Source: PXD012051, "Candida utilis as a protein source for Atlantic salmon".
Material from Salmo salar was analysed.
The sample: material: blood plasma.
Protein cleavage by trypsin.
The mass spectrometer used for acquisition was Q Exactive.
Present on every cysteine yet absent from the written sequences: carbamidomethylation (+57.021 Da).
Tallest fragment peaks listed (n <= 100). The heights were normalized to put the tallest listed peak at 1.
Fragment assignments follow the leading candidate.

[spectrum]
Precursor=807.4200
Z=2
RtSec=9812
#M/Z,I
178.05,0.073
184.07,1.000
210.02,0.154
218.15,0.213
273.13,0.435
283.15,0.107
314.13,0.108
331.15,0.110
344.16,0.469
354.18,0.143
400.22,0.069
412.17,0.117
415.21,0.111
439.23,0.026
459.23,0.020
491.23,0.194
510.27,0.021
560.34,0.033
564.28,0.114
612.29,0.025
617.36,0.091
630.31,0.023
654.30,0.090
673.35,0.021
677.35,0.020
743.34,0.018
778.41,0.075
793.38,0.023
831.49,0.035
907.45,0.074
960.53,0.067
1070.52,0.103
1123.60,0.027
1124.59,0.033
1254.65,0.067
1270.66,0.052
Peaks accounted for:
218.15  y2 +KA
617.36  y6
831.49  y8 +TI
960.53  y9 +E
1123.60  y10 +Y
1270.66  y11 +F
273.13  b2 +[Formyl]-LM
344.16  b3 +A
491.23  b4 +F
654.30  b5 +Y
400.22  internal ISQA
1124.59  y10 13C
Sequence: [Formyl]-LMAFYETISQAIKA
Confidence: highly likely, 90%
PTMs: formylation on the N-terminus; Error: +5.2 ppm; Explained intensity: 41%; Cleavages seen: 7 of 13; Species: Salmo salar; Measured neutral mass: 1612.825 Da; Order taken from the database: L1-M2, T7-I8, S9-I12, K13-A14